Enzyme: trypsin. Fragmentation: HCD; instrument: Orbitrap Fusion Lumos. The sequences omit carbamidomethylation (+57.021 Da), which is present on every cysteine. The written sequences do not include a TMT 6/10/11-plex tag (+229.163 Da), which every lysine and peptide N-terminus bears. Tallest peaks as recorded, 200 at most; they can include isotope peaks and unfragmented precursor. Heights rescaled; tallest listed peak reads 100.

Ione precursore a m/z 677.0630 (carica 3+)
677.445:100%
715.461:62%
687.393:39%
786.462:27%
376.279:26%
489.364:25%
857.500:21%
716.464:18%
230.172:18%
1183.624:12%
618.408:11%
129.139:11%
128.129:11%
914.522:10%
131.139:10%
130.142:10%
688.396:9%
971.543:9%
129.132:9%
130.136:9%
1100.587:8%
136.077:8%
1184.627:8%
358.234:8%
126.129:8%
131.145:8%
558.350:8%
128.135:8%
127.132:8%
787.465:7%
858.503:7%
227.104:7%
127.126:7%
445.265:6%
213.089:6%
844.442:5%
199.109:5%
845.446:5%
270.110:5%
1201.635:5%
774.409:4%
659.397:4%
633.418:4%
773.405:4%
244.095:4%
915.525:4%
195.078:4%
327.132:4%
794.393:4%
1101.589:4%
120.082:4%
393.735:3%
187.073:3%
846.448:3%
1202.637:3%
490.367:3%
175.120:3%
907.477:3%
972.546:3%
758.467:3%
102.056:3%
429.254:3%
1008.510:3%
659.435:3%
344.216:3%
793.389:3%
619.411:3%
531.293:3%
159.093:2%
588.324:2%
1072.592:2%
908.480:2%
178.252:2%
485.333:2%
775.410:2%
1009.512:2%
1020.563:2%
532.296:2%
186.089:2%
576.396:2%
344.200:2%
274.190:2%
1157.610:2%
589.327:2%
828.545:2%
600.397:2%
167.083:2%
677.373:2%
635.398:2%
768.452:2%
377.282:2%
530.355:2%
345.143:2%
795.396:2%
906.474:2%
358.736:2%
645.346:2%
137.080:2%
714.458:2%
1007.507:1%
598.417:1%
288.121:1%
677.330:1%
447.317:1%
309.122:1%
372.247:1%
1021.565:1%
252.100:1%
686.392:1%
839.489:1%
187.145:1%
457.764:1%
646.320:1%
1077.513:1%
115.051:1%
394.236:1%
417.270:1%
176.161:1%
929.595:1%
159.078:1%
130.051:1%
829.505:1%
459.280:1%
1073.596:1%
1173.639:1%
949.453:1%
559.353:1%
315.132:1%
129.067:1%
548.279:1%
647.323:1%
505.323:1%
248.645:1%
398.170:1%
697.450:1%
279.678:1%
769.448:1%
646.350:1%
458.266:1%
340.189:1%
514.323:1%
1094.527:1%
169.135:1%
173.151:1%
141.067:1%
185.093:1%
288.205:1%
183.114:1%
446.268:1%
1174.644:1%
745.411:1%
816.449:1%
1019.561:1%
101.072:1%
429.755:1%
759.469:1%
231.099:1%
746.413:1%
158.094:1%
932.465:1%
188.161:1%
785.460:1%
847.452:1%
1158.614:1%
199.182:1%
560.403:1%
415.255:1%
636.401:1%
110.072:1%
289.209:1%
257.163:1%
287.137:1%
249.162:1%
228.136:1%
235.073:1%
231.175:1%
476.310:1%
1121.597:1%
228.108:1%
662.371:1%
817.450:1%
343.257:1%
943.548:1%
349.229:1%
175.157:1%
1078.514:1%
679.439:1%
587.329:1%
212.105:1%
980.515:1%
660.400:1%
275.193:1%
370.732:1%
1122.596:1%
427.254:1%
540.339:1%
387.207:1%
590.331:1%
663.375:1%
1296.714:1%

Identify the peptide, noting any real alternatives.
#1 NTLEVAGGETIPELK (0.99)

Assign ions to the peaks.
376.28 is y1; 489.36 is y2; 618.41 is y3; 715.46 is y4; 358.23 is y4^2+; 828.55 is y5; 929.60 is y6; 344.22 is b1; 445.27 is b2; 558.35 is b3; 687.39 is b4; 786.46 is b5; 857.50 is b6; 914.52 is b7; 971.54 is b8; 1100.59 is b9; 1201.64 is b10; 600.40 is y3-18; 697.45 is y4-18; 349.23 is y4-18^2+; 427.25 is b2-18; 540.34 is b3-18; 768.45 is b5-18; 839.49 is b6-18; 1183.62 is b10-18; 1296.71 is b11-18; 417.27 is a2; 530.36 is a3; 659.40 is a4; 758.47 is a5; 829.51 is a6; 943.55 is a8; 1072.59 is a9; 1173.64 is a10; 101.07 is internal AG-28; 115.05 is internal GG; 129.07 is internal AG; 159.08 is internal GE-28; 186.09 is internal AGG; 187.07 is internal GE; 199.11 is internal PE-28; 213.09 is internal ET-18; 227.10 is internal PE; 228.14 is internal VAG; 231.10 is internal ET; 244.10 is internal GGE; 270.11 is internal GET-18; 288.12 is internal GET; 315.13 is internal AGGE; 340.19 is internal IPE; 345.14 is internal GGET; 102.06 is immonium E; 230.17 is whole tag; 126.13 is reporter; 127.13 is reporter; 127.13 is reporter; 128.13 is reporter; 128.14 is reporter; 129.13 is reporter; 129.14 is reporter; 130.14 is reporter; 130.14 is reporter; 131.14 is reporter; 131.15 is reporter; 228.11 is internal PE isotope; 231.18 is whole tag isotope; 358.74 is y4^2+ isotope; 377.28 is y1 isotope; 446.27 is b2 isotope; 490.37 is y2 isotope; 559.35 is b3 isotope; 619.41 is y3 isotope; 660.40 is a4 isotope; 688.40 is b4 isotope; 716.46 is y4 isotope; 759.47 is a5 isotope; 769.45 is b5-18 isotope; 787.47 is b5 isotope; 858.50 is b6 isotope; 915.53 is b7 isotope; 972.55 is b8 isotope; 1073.60 is a9 isotope; 1101.59 is b9 isotope; 1174.64 is a10 isotope; 1184.63 is b10-18 isotope; 1202.64 is b10 isotope

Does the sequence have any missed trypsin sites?
The peptide contains none.

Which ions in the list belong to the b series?
b1, b2, b3, b4, b5, b6, b7, b8, b9 and b10.